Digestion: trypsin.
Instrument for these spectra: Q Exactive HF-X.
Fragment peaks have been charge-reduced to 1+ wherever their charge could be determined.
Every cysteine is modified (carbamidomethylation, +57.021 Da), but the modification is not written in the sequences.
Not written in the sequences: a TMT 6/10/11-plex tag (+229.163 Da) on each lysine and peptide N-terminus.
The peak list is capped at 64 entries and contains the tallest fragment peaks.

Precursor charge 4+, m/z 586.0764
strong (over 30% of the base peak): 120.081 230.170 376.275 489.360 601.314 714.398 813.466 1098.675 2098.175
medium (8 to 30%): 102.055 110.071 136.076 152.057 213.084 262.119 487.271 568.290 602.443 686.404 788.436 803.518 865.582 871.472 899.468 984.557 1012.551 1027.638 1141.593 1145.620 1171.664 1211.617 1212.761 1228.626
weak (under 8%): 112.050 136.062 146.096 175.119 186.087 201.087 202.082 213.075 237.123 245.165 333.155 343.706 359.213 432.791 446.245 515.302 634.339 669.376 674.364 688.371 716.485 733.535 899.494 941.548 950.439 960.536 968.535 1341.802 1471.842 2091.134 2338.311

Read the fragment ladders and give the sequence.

Neutral precursor mass: 2340.276 Da, from m/z 586.0764 at charge 4+.

From the C-terminus, the y series, with water plus one proton (19.018) as its origin:
y1 376.275: +357.257 = K(+229.16)
y2 489.360: +113.085 = L/I
y3 602.443: +113.083 = L/I
y4 716.485: +114.042 = N
y5 803.518: +87.033 = S
Step from the last y ion to MH+: 1537.77 = residues left unassigned

The b series is read from the N-terminus and starts from a proton (1.007):
b1 359.213: +358.206 = E with the terminal +229.16
b2 487.271: +128.058 = Q
b3 601.314: +114.043 = N
b4 714.398: +113.084 = L/I
b5 813.466: +99.068 = V
b6 960.536: +147.070 = F
b8 1145.620: +185.084 = a gap that fits A + N, or G + Q (order open)

The complement of y 803.518 lies 393.15 from b 1145.620: residues left unassigned

The steps fix EQNLVF[185.084 Da][393.15 Da]SNLLK, where a mass stands for residues that they leave open. Read L as L or I.

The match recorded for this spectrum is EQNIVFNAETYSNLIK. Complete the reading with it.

NA accounts for the 185.084 gap (calc. 185.080).
ETY accounts for the 393.15 gap (calc. 393.154).
Total: 2340.273 Da calculated, 2340.276 Da from the precursor.

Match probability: 0.99
Marked peaks: 102.055 is Imm-E, 120.081 is Imm-F, 136.076 is Imm-Y, 186.087 is internal-NA, 201.087 is internal-AE, 202.082 is internal-SN, 230.170 is intact tag, 262.119 is internal-FN, 333.155 is internal-FNA, 359.213 is b1, 376.275 is y1, 487.271 is b2, 489.360 is y2, 601.314 is b3, 602.443 is y3, 686.404 is a4, 714.398 is b4, 716.485 is y4, 803.518 is y5, 813.466 is b5, 960.536 is b6, 1145.620 is b8